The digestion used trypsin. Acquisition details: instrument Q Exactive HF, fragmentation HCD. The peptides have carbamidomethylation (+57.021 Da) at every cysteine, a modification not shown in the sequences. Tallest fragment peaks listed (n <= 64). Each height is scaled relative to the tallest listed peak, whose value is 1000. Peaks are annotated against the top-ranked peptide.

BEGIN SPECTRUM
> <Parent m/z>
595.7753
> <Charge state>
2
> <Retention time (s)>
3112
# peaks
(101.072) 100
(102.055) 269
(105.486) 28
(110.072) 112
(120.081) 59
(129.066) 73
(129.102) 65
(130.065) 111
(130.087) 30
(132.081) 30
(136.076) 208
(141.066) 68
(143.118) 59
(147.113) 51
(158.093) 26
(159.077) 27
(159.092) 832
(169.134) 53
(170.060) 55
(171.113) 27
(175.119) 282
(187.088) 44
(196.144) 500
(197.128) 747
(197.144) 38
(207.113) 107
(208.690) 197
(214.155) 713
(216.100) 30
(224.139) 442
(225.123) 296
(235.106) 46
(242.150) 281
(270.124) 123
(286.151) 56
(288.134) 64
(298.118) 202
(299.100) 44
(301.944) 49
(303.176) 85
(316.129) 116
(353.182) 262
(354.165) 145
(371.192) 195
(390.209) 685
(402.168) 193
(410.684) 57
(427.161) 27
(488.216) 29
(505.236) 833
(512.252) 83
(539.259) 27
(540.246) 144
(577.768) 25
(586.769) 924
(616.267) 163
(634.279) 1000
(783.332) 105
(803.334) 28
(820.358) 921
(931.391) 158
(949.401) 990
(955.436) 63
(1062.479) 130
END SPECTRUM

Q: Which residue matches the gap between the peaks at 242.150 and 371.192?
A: Observed 129.042, residue mass 129.043, matched to glutamate (E).

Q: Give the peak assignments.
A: a1 101.072, immonium E 102.055, y1-NH3 158.093, immonium W 159.092, y1 175.119, a2 214.155, b2-H2O 224.139, b2-NH3 225.123, b2 242.150, y2-NH3 286.151, int. EW-CO 288.134, int. EW-H2O 298.118, y2 303.176, int. EW 316.129, b3-H2O 353.182, b3-NH3 354.165, b3 371.192, y3 390.209, y6-NH3++ 402.168, y6++ 410.684, y4 505.236, b4-H2O 539.259, b4-NH3 540.246, prec-H2O++ 586.769, y5-H2O 616.267, y5 634.279, b6-H2O 783.332, y6-NH3 803.334, y6 820.358, y7-H2O 931.391, y7 949.401, y8 1062.479

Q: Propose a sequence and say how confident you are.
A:
- QLEWEDSQR - very high, 99%